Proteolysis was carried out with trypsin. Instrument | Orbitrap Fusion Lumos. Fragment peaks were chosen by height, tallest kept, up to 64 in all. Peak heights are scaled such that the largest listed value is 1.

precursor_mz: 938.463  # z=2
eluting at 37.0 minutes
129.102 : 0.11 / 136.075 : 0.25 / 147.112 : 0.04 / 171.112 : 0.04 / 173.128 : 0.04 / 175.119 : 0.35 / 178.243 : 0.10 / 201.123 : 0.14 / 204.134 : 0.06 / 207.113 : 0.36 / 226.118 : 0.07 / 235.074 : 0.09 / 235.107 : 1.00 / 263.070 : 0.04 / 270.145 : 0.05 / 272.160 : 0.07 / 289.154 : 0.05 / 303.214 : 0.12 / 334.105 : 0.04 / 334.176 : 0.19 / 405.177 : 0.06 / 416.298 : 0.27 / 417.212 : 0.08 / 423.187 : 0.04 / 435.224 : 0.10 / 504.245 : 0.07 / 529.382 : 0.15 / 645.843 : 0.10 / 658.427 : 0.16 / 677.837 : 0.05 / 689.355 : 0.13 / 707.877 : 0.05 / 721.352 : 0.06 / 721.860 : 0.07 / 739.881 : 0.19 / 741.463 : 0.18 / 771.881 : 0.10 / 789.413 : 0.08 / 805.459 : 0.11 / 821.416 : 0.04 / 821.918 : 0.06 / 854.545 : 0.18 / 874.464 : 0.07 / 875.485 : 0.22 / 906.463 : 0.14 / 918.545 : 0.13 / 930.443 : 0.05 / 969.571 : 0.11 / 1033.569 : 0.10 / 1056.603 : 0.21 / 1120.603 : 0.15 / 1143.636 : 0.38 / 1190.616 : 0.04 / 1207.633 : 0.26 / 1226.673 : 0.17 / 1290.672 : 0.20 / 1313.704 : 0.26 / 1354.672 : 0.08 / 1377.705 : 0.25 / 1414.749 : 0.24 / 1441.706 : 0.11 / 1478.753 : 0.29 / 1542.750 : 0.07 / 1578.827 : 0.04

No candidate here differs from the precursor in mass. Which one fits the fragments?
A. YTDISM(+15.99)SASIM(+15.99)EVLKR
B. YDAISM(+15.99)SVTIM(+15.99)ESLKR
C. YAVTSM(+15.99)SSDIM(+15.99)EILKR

Candidate C: YAVTSM(+15.99)SSDIM(+15.99)EILKR. Matched b and y ions per candidate: 3 for A, 3 for B and 20 for C.

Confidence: almost certain, 99%
Peak annotations:
175.12 → y1
303.21 → y2
416.30 → y3
529.38 → y4
658.43 → y5
805.46 → y6
918.55 → y7
1033.57 → y8
1120.60 → y9
1207.63 → y10
1354.67 → y11
677.84 → y11++
1441.71 → y12
721.35 → y12++
1542.75 → y13
771.88 → y13++
821.42 → y14++
235.11 → b2
334.18 → b3
435.22 → b4
741.46 → y6-CH4SO
854.55 → y7-CH4SO
969.57 → y8-CH4SO
1056.60 → y9-CH4SO
1143.64 → y10-CH4SO
1190.62 → y10-NH3
1290.67 → y11-CH4SO
645.84 → y11-CH4SO++
1377.71 → y12-CH4SO
689.36 → y12-CH4SO++
1478.75 → y13-CH4SO
739.88 → y13-CH4SO++
789.41 → y14-CH4SO++
417.21 → b4-H2O
504.25 → b5-H2O
207.11 → a2
906.46 → precursor-CH4SO++
171.11 → internal AV
173.13 → internal VT-CO
201.12 → internal VT
235.07 → internal SM(+15.99)
272.16 → internal AVT
136.08 → imm(Y)
721.86 → y12++ isotope
821.92 → y14++ isotope